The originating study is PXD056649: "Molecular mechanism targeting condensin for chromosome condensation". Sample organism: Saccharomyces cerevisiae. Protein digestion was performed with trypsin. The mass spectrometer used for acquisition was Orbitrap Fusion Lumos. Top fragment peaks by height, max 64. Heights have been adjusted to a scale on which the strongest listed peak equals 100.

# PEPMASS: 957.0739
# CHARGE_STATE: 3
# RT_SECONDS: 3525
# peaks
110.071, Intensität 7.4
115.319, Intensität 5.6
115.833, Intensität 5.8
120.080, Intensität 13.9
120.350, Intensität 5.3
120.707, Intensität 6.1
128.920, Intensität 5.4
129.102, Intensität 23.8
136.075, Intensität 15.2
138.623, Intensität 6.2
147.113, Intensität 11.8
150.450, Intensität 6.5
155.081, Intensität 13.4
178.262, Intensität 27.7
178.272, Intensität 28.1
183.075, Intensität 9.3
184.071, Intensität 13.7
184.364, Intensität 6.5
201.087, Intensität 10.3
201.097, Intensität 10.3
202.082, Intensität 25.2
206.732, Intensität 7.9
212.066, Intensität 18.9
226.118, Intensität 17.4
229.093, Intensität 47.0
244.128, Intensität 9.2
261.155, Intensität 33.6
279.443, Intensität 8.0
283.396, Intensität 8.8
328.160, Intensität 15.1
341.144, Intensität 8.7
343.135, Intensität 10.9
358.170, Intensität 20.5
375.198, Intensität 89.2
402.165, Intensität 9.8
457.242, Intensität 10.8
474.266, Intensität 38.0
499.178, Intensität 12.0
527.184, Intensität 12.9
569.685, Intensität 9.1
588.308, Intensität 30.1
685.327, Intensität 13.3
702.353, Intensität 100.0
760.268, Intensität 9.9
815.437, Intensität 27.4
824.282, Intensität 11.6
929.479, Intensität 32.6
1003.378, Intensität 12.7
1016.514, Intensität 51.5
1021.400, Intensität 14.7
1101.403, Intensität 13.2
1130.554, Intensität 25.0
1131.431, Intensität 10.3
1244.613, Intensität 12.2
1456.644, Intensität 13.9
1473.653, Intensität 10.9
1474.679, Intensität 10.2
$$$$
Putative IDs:
- (+42.01)-GTSNNNNNYNNFDNNNSNINNVNNK: favoured
Identified fragments: 120.080 is Imm-F, 129.102 is y1-H2O, 136.075 is Imm-Y, 147.113 is y1, 183.075 is b2-H2O, 184.071 is internal SN-H2O, 201.087 is b2, 201.097 is internal NN-CO, 202.082 is internal SN, 229.093 is internal NN, 244.128 is y2-NH3, 261.155 is y2, 328.160 is internal NNV, 343.135 is internal NNN, 358.170 is y3-NH3, 375.198 is y3, 402.165 is b4, 457.242 is y4-NH3, 474.266 is y4, 499.178 is b5-NH3, 588.308 is y5, 685.327 is y6-NH3, 702.353 is y6, 815.437 is y7, 929.479 is y8, 1003.378 is b9-H2O, 1016.514 is y9, 1021.400 is b9, 1130.554 is y10, 1244.613 is y11, 1456.644 is y13-NH3, 1473.653 is y13